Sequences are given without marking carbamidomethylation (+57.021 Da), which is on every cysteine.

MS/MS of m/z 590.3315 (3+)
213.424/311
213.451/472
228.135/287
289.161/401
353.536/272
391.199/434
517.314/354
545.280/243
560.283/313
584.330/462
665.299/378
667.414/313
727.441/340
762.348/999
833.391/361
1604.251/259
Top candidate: VGLQVVAVK(ac)APGFGDNR
Estimated confidence: strong
Elemental formula: C79H129N23O23
Calculated mass: 1767.9632 Da
Error: +5.4 ppm
Matched intensity: 52%
Backbone bonds with an ion: 5 of 16
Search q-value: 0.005
Protein: 60 kDa heat shock protein, mitochondrial (HSPD1, P10809)
Residues: 293-309
Organism: Homo sapiens
Annotated peaks: 228.135 QV internal | 289.161 y2 | 584.330 precursor-H2O+++ | 665.299 y6 | 667.414 b7 | 762.348 y7 | 833.391 y8

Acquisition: The biological source of the sample is Homo sapiens. Experimental condition: strain: HepG2; material: cells; health: hepatoblastoma; genotype: wild type; extract: lysine acetylation peptide enrichment (pan anti-Kac). Digestion was done with trypsin. Spectra were recorded on Q Exactive HF using HCD fragmentation.